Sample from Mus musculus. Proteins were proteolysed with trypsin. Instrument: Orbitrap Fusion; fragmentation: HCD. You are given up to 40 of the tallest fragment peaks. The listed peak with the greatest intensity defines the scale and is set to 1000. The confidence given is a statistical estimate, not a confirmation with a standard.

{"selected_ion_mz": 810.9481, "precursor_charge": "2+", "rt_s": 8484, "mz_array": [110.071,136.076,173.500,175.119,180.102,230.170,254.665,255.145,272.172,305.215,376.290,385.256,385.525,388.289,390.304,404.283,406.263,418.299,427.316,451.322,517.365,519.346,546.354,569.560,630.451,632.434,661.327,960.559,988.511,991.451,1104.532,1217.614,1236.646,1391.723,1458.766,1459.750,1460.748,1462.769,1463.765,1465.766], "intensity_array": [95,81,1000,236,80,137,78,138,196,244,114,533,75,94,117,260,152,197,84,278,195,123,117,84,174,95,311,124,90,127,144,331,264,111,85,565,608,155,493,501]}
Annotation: [(385.256, "y_3"), (1217.614, "y_10"), (1236.646, "b_8"), (404.283, "b_1"), (305.215, "cleaved tag"), (175.119, "y_1"), (272.172, "y_2"), (517.365, "b_2"), (630.451, "b_3"), (1104.532, "y_9"), (255.145, "y_2-NH3"), (991.451, "y_8"), (376.290, "a_1")]
ID: [TMTpro]-VIITC[Carbamidomethyl]TEDLPR - 99%
Modified residues: a TMTpro tag on the N-terminus and carbamidomethylation on C5
Precursor mass error: -3.8 ppm
Share of listed intensity explained: 33%
Bonds covered: 6 of 10
Protein: Mediator of DNA damage checkpoint protein 1 (Mdc1, Q5PSV9)
Protein's organism: Mus musculus
Measured neutral mass: 1619.882 Da
Order taken from the database: T4-D8